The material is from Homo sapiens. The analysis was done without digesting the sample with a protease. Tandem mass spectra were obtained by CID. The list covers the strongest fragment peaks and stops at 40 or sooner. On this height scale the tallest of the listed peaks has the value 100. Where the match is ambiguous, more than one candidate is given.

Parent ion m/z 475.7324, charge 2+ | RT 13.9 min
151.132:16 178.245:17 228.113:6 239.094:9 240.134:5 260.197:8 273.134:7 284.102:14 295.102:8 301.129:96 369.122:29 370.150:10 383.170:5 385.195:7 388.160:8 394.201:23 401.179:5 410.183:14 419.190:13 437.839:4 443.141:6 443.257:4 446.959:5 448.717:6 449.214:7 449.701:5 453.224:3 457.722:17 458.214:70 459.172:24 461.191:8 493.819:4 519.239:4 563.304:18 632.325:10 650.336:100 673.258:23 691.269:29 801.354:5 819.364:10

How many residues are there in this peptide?
Length: 8 residues.

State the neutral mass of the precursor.
It is 949.450 Da, since (m/z − 1.00728) × 2 gives that value.

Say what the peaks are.
260.197 y2 +KL, 563.304 y5 +SSE, 650.336 y6 +S, 394.201 y7(2+) +H, 301.129 b2 +YH, 388.160 b3 +S, 691.269 b6 +SSE, 819.364 b7 +K, 410.183 b7(2+), 632.325 y6-H2O, 385.195 y7-H2O(2+), 370.150 b3-H2O, 673.258 b6-H2O, 801.354 b7-H2O, 401.179 b7-H2O(2+), 273.134 a2

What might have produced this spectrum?
1) YHSSSEKL (0.99)

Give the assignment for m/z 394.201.
The peak at m/z 394.201 is the ion y7(2+), which here means the last 7 residues (HSSSEKL), charge 2+.

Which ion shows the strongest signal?
At m/z 650.336: y6, corresponding to the last 6 residues (SSSEKL), charge 1+.

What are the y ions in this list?
y2, y5, y6 and y7.

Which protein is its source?
Tight junction protein 2 (TJP2, Q9UDY2), residues 428 to 435.